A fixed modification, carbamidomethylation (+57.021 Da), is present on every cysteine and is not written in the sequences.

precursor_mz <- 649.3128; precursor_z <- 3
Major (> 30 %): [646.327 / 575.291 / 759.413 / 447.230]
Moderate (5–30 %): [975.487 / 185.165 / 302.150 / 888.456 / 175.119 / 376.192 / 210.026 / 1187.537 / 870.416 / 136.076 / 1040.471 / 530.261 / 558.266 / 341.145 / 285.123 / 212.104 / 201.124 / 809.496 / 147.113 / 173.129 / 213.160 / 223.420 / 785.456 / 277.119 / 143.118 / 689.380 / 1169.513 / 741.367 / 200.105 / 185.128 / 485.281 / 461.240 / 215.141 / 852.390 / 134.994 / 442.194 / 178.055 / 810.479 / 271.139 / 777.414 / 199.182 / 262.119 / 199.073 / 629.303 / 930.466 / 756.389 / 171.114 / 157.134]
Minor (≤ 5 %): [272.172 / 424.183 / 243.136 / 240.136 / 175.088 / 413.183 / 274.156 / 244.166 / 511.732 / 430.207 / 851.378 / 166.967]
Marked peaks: y1 (175.119) | int AAG (200.105) | y5-NH3(2+) (243.136) | b4 (271.139) | y7-NH3 (629.303) | y7 (646.327) | b12-H2O (852.390) | b12 (870.416) | y12 (975.487)
Peptide: AAAGGGGRGGSATGGGGTSGGGRGR, probability 60%

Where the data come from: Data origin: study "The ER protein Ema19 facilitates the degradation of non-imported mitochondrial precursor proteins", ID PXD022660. The study's record names Chlamydomonas reinhardtii and Saccharomyces cerevisiae. The sample: material: cell lysate; medium: full medium with 2% glucose; extract: GFP-Trap co-immunoprecipitation, on-bead tryptic digest. Protease: trypsin. The experiment used Q Exactive HF as its mass spectrometer. Processing: isotope clusters collapsed and converted to charge 1; other peaks left as measured.